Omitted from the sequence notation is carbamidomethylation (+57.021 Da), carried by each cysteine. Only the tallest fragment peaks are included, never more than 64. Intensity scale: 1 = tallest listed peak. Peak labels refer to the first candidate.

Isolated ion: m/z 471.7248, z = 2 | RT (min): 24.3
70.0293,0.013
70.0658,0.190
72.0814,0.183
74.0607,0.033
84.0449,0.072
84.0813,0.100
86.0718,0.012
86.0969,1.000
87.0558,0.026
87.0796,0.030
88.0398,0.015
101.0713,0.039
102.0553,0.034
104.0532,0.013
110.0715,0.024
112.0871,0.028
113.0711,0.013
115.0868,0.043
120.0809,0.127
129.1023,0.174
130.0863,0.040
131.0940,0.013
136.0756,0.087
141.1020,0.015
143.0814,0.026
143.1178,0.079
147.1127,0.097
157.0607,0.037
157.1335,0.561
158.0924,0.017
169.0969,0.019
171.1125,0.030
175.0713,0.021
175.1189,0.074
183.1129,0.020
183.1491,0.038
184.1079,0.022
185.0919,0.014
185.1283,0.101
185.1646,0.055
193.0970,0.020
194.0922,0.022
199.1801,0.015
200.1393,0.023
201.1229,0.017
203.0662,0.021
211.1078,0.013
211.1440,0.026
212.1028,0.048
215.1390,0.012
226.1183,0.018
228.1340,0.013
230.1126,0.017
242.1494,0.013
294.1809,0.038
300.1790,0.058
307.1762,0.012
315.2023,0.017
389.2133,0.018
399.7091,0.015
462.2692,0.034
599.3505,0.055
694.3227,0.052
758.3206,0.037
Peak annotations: 147.1127 (y1); 294.1809 (y2); 758.3206 (y6); 185.1283 (b2); 242.1494 (b3); 129.1023 (y1-H2O); 130.0863 (y1-NH3); 694.3227 (y6-CH4SO); 157.1335 (a2); 143.1178 (int. LG-CO); 171.1125 (int. LG); 84.0449 (E-H2O immonium); 84.0813 (K-NH3 immonium); 86.0969 (L/I immonium); 102.0553 (E immonium); 104.0532 (M immonium); 120.0809 (F immonium)
First choice: ALGM[Oxidation]EMFK, probability 55% or ALGMEM[Oxidation]FK, probability 45%
The doubt is over which residue is modified.
Measured neutral mass: 941.435 Da

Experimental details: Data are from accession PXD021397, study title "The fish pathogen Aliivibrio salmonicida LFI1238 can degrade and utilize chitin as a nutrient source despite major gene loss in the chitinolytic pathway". The sample was sourced from Aliivibrio salmonicida LFI1238. enzyme=trypsin. Measured on Q Exactive (HCD).